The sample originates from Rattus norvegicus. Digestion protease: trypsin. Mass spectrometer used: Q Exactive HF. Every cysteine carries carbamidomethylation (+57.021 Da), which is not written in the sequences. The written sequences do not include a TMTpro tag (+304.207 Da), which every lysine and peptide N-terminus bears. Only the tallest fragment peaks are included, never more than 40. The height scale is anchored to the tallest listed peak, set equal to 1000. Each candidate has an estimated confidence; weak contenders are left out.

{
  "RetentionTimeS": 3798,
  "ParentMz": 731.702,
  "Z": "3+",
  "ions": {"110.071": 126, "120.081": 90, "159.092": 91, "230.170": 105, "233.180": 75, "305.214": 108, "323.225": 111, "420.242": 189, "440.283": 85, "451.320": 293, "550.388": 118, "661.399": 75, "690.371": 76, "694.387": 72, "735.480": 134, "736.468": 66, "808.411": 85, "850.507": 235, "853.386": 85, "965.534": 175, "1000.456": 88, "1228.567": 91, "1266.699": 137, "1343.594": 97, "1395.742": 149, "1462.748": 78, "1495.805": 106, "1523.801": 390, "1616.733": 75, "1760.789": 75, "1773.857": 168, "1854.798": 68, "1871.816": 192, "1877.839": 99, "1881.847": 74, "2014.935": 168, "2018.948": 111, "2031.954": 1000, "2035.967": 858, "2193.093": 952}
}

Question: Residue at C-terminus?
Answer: Residue: lysine (K).

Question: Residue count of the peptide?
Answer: It contains 12 residues.

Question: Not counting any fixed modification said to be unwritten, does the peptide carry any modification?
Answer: No, there is none to report.

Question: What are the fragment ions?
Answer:
120.081 immonium F
305.214 whole tag
420.242 b1
451.320 y1
735.480 y3
850.507 y4
853.386 b4
965.534 y5
1000.456 b5
1228.567 b7
1343.594 b8
1773.857 y11
2193.093 parent

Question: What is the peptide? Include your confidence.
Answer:
  DLCCFLDDDRQK - near certain

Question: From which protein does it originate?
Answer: Coiled-coil domain containing 85A (Ccdc85a, A0ABK0LS67), residues 102 to 113.

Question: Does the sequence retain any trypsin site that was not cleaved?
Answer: 1, after R10.